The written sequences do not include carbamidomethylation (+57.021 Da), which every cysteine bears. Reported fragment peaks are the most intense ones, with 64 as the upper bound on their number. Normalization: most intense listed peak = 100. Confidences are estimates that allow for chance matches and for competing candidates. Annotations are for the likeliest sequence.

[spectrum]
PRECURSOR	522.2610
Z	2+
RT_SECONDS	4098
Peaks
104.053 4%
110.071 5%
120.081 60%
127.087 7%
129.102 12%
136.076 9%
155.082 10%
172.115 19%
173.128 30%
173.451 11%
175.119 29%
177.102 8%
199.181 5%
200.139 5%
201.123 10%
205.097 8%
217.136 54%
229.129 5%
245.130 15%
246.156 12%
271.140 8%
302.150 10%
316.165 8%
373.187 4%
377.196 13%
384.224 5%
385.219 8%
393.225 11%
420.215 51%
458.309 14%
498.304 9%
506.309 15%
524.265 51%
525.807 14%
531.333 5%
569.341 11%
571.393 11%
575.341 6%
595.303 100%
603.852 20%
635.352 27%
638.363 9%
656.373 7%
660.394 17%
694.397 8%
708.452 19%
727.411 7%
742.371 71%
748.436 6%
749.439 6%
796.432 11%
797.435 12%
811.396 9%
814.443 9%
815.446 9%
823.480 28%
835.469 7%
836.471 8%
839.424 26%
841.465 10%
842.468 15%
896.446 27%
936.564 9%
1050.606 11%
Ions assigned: 104.053: imm M | 120.081: imm F | 127.087: GP-CO internal | 155.082: GP internal | 175.119: y1 | 177.102: a2 | 205.097: b2 | 229.129: y2-NH3 | 246.156: y2 | 302.150: b3 | 316.165: PFA internal | 373.187: GPFA internal | 377.196: y3 | 420.215: y7++ | 524.265: y4 | 595.303: y5 | 742.371: y6 | 839.424: y7 | 896.446: y8
Candidates:
- FGPFAFMAR 0.99
Modified residues: none
Chemical formula: C51H70N12O10S
Calculated monoisotopic mass: 1042.5059 Da
Explained intensity: 48%
Bonds covered: 8 of 8
From protein: O-acetylhomoserine aminocarboxypropyltransferase (SMUL_3094, A0AA86AR99)
Position in protein: 238-246
Taxon: Sulfurospirillum multivorans
Measured neutral mass: 1042.507 Da
Order taken from the database: none
Probable second peptide in the scan: MLLGVNIDHIAVLR, charge 3, m/z 521.97; its peaks: 245.130: b2 | 458.309: y4 | 571.393: y5 | 708.452: y6 | 823.480: y7 | 936.564: y8 | 1050.606: y9

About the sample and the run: Organisms in this study: Sulfurospirillum multivorans and Sulfurospirillum cavolei NBRC 109482. Recorded for this sample: material: cells; extract: crude extract, short SDS gel cleanup. Peptides were generated by digestion with trypsin. These are HCD spectra acquired on Orbitrap Fusion.